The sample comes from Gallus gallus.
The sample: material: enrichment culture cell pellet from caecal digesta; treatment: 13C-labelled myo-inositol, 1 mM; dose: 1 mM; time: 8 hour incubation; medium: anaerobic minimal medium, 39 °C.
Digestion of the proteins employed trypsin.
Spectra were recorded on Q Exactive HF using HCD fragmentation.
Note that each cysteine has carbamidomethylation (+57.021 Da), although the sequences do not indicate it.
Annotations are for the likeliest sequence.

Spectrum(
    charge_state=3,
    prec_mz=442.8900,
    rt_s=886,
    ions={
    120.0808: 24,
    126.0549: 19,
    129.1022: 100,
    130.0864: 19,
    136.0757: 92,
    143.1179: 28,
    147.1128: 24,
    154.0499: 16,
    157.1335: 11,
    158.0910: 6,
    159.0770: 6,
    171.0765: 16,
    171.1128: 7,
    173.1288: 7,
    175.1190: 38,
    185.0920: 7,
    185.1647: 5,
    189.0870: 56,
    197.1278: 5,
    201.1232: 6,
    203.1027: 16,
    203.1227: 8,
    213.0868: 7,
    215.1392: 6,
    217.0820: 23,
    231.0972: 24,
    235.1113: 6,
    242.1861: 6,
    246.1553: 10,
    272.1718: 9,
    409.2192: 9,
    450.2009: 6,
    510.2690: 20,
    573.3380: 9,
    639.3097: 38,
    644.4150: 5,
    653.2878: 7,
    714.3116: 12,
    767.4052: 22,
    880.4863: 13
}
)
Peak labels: imm(Y) = 136.0757, y1-NH3 = 158.0910, y1 = 175.1190, a2 = 189.0870, int(ET-CO) = 203.1027, int(ET-H2O) = 213.0868, b2 = 217.0820, int(ET) = 231.0972, int(LK) = 242.1861, y2 = 246.1553, y3 = 409.2192, y4 = 510.2690, y5 = 639.3097, y6 = 767.4052, y7 = 880.4863
Candidates:
1. SETELKETYAR (confident)
PTMs: none | Calculated mass: 1325.6463 Da | Error: +1.4 ppm | Explained intensity: 51% | Backbone bonds with an ion: 8 of 10 | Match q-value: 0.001 | Order not shown by the fragments: S1-E2, T3-E4